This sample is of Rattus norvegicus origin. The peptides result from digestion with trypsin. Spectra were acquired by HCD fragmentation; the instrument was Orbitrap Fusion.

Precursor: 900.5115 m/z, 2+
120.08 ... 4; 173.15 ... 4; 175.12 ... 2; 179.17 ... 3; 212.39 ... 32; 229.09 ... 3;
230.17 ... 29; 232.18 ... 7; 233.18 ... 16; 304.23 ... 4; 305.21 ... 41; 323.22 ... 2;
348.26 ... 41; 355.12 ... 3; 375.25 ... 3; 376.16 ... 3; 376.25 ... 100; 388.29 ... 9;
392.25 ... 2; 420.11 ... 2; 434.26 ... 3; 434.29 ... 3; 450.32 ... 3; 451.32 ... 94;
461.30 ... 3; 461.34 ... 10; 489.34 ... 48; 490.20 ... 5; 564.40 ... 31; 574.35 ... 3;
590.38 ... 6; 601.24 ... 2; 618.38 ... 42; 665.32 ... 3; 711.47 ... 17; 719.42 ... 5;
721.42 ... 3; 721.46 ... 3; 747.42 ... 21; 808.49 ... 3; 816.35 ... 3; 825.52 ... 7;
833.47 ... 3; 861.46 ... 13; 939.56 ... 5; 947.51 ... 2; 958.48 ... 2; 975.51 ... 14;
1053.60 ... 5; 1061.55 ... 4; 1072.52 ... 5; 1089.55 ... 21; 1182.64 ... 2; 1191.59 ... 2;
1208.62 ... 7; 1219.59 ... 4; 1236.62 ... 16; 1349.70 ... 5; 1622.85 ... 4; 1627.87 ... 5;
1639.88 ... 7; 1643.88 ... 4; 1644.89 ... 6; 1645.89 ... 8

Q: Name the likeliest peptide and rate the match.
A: [TMTpro]-AIEENNNFIK[TMTpro] - 99%

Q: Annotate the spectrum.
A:
120.08,Imm-F
229.09,internal NN
305.21,tag ion
348.26,a1
376.16,internal NNF
376.25,b1
434.29,y1-NH3
451.32,y1
461.34,a2
489.34,b2
490.20,internal NNNF
564.40,y2
590.38,a3
618.38,b3
711.47,y3
719.42,a4
747.42,b4
808.49,y4-NH3
825.52,y4
833.47,a5
861.46,b5
939.56,y5
947.51,a6
958.48,b6-NH3
975.51,b6
1053.60,y6
1061.55,a7
1072.52,b7-NH3
1089.55,b7
1182.64,y7
1208.62,a8
1219.59,b8-NH3
1236.62,b8
1349.70,b9